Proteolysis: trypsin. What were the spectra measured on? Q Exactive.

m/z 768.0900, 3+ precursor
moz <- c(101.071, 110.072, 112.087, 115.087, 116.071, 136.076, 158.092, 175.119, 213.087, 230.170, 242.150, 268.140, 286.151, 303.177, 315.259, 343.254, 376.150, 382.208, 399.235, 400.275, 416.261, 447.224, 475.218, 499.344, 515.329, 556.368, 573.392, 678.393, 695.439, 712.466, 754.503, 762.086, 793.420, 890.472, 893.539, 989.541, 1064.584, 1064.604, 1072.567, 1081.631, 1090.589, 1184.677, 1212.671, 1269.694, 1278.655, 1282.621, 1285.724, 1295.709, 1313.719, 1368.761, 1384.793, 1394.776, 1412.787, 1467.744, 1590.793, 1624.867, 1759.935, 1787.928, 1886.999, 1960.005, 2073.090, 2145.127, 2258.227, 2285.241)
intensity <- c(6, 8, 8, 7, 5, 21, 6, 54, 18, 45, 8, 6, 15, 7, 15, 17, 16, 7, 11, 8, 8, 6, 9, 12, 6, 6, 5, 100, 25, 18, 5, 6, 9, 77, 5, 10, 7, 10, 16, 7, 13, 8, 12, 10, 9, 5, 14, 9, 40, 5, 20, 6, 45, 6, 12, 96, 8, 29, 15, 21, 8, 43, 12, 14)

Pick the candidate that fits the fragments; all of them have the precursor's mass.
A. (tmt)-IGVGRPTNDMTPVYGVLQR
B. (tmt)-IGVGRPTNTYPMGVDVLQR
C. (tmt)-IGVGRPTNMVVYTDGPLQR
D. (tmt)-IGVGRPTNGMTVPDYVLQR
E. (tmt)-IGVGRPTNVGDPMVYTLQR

Which one? D, (tmt)-IGVGRPTNGMTVPDYVLQR. Ion matches (b and y): 15 for A, 15 for B, 13 for C, 24 for D and 14 for E.

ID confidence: high
Fragment annotation: 678.393 y5; 1624.867 b14; 890.472 y7; 175.119 y1; 230.170 intact tag; 1412.787 b12; 1313.719 b11; 1787.928 b15; 695.439 b5-NH3; 136.076 immonium Y; 1960.005 y18; 1384.793 a12; 712.466 b5; 213.087 int PD; 343.254 b1; 376.150 int PDY; 315.259 a1; 1886.999 b16; 286.151 y2-NH3; 1285.724 a11; 1090.589 y9; 1212.671 b10; 499.344 b3; 1590.793 y14; 399.235 y3-NH3; 989.541 y8; 1064.604 b9-NH3; 793.420 y6; 475.218 int VPDY; 1278.655 y11; 1295.709 b11-H2O; 400.275 b2; 1184.677 a10; 416.261 y3; 242.150 int LQ; 1759.935 a15; 112.087 immonium R-NH3; 303.177 y2; 1081.631 b9; 158.092 y1-NH3; 101.071 immonium Q; 762.086 parent-H2O³⁺; 556.368 b4; 1394.776 b12-H2O; 515.329 y4; 893.539 b7-NH3